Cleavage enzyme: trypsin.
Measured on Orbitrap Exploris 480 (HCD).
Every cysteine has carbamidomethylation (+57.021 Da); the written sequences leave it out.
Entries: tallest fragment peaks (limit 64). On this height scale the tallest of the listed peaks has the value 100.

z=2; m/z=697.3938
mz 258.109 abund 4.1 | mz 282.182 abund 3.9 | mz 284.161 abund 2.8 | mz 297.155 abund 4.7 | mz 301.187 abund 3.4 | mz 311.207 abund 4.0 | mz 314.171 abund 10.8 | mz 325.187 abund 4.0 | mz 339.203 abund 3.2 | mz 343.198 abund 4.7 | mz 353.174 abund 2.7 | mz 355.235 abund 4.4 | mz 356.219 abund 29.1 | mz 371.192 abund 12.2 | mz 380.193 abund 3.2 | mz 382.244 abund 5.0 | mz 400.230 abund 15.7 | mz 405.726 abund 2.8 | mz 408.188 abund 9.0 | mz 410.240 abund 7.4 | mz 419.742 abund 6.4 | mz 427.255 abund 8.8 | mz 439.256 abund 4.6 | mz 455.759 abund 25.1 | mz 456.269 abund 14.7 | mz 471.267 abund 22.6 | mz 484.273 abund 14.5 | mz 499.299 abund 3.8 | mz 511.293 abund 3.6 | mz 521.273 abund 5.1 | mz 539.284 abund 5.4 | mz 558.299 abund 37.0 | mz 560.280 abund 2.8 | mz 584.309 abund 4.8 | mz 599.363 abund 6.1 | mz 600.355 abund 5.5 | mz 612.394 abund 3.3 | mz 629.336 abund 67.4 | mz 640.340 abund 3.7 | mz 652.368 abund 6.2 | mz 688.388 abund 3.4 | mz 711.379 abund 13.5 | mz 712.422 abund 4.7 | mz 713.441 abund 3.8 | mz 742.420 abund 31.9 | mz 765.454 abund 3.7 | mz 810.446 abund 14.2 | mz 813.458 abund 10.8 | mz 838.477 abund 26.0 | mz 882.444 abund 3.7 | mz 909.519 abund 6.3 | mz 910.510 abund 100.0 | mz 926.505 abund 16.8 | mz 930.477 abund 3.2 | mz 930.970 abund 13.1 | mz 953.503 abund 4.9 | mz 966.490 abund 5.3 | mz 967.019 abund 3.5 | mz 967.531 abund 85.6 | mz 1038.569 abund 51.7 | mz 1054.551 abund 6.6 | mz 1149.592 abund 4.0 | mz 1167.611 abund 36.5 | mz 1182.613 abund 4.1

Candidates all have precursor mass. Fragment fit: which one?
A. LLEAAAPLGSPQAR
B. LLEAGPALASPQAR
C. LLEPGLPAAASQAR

Candidate B: LLEAGPALASPQAR. Series b and y, matched ions: 9 for A, 16 for B and 5 for C.

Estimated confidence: 0.99
What each peak is:
mz,ion
258.11,internal EAG
282.18,internal PAL
297.16,internal PQA
314.17,internal LEA
339.20,internal GPAL
343.20,internal ALAS
356.22,b3
371.19,internal LEAG
427.26,b4
455.76,y9²⁺
471.27,y4
484.27,b5
558.30,y5
584.31,y12²⁺
629.34,y6
652.37,b7
688.39,parent-H2O²⁺
742.42,y7
765.45,b8
813.46,y8
910.51,y9
967.53,y10
1038.57,y11
1149.59,y12-H2O
1167.61,y12